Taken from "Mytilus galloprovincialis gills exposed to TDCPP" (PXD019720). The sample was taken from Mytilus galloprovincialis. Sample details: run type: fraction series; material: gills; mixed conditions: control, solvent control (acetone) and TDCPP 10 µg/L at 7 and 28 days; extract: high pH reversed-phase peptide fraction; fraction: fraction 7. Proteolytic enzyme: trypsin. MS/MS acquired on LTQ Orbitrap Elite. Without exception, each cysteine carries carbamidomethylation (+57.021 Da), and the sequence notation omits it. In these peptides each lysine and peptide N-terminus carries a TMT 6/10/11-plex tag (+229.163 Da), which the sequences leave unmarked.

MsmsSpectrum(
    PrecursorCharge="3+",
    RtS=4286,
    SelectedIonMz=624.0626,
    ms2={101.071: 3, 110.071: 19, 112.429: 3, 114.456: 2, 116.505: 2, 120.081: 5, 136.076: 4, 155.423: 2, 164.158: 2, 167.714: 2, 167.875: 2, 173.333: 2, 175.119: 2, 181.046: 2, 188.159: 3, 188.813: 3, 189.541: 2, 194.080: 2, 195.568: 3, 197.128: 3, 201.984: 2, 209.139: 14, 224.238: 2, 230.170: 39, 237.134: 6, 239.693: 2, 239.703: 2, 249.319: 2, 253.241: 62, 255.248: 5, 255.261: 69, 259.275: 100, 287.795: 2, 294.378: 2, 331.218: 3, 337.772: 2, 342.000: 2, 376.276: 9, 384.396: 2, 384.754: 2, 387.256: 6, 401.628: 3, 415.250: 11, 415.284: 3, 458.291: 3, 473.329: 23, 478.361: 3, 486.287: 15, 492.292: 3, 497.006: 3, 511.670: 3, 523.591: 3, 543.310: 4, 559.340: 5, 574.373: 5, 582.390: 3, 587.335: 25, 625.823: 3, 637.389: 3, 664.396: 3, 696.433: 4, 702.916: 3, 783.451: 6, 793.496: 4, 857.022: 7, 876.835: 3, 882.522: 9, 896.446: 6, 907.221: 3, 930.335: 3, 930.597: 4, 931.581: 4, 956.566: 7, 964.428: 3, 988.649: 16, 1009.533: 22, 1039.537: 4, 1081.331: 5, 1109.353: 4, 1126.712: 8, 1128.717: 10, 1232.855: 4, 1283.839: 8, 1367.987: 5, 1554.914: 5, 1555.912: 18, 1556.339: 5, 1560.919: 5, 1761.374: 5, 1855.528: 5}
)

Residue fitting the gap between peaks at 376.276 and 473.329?
Observed 97.053, residue mass 97.053, matched to proline (P).

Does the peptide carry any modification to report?
No, none to report.

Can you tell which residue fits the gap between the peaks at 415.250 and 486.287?
The step is 71.037; alanine (A) has residue mass 71.037 and matches it.

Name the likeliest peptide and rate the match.
GQATPVVGKTPK - 0.99

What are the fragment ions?
376.276 y1
473.329 y2
574.373 y3
988.649 y5
1283.839 y8
415.250 b2
486.287 b3
587.335 b4
783.451 b6
882.522 b7
387.256 a2
458.291 a3
559.340 a4
101.071 Imm-Q
230.170 tag ion

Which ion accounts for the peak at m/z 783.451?
The peak at m/z 783.451 comes from b6, that is, the first 6 residues (GQATPV), charge 1+.

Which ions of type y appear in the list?
y1, y2, y3, y5 and y8.

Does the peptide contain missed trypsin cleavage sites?
1, namely after K9.